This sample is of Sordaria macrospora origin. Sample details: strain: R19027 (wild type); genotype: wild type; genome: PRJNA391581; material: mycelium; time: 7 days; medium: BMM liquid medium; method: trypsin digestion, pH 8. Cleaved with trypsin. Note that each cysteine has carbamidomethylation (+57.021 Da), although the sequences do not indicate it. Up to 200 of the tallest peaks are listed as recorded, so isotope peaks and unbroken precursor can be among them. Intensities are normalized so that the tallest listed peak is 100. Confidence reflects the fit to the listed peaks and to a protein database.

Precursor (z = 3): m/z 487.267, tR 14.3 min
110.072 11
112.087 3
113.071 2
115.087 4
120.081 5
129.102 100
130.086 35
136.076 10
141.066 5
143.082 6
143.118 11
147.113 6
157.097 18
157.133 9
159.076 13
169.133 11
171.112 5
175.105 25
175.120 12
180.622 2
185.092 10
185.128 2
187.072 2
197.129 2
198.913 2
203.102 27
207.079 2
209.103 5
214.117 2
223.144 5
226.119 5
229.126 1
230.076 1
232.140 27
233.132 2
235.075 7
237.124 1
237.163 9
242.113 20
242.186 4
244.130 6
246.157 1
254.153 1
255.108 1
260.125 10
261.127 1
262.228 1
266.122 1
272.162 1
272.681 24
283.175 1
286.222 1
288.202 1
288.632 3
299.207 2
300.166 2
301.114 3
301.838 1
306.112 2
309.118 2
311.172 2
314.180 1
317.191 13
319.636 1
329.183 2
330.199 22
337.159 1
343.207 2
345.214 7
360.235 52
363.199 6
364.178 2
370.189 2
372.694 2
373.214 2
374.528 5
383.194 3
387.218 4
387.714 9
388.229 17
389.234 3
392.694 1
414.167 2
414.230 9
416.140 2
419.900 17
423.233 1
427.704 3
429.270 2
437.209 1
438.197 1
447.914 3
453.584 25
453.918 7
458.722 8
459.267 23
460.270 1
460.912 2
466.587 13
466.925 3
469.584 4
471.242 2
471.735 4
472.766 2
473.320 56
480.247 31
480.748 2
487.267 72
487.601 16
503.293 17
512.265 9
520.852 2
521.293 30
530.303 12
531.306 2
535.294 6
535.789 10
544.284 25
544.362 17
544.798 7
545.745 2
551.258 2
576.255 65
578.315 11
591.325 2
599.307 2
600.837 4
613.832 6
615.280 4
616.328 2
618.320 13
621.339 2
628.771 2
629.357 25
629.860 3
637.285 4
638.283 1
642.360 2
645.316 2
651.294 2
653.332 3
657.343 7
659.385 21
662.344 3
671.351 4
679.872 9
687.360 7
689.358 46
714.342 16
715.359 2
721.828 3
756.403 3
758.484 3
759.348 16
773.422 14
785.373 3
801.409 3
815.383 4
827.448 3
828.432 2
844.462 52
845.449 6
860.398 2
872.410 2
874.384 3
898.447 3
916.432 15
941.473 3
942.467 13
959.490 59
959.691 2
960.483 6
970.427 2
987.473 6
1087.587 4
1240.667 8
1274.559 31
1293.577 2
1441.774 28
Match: TTGLKN[Deamidated]ANDALKGR
Match confidence: probable
Alternatives: none
PTMs: deamidation on N6
Molecular formula: C60H106N20O22
Calculated mass: 1458.7791 Da
Intensity explained: 51%
Bonds covered: 13 of 13
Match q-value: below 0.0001
From protein: Small ribosomal subunit protein eS1 (RPS1, A0A8S8ZXF1)
Location: 51-64
Stretches of unproven order: none
Assigned peaks: y1 at 175.120; y2 at 232.140; y3 at 360.235; y3^2 at 180.622; y4 at 473.320; y4^2 at 237.163; y5 at 544.362; y5^2 at 272.681; y6 at 659.385; y6^2 at 330.199; y7 at 773.422; y7^2 at 387.218; y8 at 844.462; y9 at 959.490; y9^2 at 480.247; y10 at 1087.587; y11^2 at 600.837; y12^2 at 629.357; y12^3 at 419.900; y13^2 at 679.872; y13^3 at 453.584; b2 at 203.102; b3 at 260.125; b4 at 373.214; b6 at 616.328; b7 at 687.360; b8 at 801.409; b9 at 916.432; b9^2 at 458.722; b10 at 987.473; y3-NH3 at 343.207; y6-NH3 at 642.360; y7-NH3 at 756.403; y8-NH3 at 827.448; y9-H2O at 941.473; y9-NH3 at 942.467; y9-H2O^2 at 471.242; y9-NH3^2 at 471.735; y10-H2O^2 at 535.294; y10-NH3^2 at 535.789; y12-NH3 at 1240.667; y13-NH3^2 at 671.351; b2-H2O at 185.092; b3-H2O at 242.113; b6-NH3 at 599.307; b8-NH3^2 at 392.694; a2 at 175.105; a4 at 345.214; precursor^3 at 487.267; internal TG-H2O at 141.066; internal GL-CO at 143.118; internal AL-CO at 157.133; internal TG at 159.076; internal GL at 171.112; internal AL at 185.128; internal N[Deamidated]A at 187.072; internal ND at 230.076; internal LK at 242.186; internal KN[Deamidated] at 244.130; internal TGL at 272.162; internal GLK at 299.207; internal N[Deamidated]AN at 301.114; internal N[Deamidated]AND at 416.140; immonium R-NH3 at 112.087; b3 isotope at 261.127; y13^3 isotope at 453.918; y9^2 isotope at 480.748; precursor^3 isotope at 487.601; y12^2 isotope at 629.860